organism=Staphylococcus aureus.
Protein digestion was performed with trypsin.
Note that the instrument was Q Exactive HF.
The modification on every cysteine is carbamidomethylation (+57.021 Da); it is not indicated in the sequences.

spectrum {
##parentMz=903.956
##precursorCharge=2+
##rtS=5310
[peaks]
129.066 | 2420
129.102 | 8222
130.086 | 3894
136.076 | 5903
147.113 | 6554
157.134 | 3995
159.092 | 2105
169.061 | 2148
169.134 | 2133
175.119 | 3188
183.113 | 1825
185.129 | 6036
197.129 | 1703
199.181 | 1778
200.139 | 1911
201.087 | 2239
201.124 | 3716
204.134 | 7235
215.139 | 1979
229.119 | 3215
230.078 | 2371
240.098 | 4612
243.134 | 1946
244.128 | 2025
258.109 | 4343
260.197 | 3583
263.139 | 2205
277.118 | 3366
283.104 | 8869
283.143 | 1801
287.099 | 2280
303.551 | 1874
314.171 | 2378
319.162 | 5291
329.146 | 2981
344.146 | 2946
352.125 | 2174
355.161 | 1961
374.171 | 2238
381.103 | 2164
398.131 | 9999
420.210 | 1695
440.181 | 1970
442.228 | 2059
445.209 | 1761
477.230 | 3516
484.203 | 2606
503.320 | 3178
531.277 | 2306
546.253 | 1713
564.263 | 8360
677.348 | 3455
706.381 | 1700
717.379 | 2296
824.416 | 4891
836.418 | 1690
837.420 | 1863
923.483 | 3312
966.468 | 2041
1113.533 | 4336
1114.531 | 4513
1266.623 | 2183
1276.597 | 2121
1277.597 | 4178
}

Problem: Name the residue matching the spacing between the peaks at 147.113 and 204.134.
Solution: The residue mass of glycine (G) is 57.021, which matches the gap of 57.021.

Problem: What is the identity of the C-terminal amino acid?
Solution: K = lysine.

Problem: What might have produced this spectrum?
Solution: LAEQVDDIVFISGTN(deam)GK
Match probability: 99%

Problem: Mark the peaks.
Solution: 129.102: y1-H2O, 130.086: y1-NH3, 147.113: y1, 157.134: a2, 185.129: b2, 204.134: y2, 314.171: b3, 319.162: y3, 329.146: int AEQ, 344.146: int DDI, 420.210: y4, 442.228: b4, 477.230: y5, 546.253: y6-H2O, 564.263: y6, 677.348: y7, 824.416: y8, 923.483: y9, 1266.623: y12

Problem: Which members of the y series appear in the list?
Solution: y1, y2, y3, y4, y5, y6, y7, y8, y9 and y12.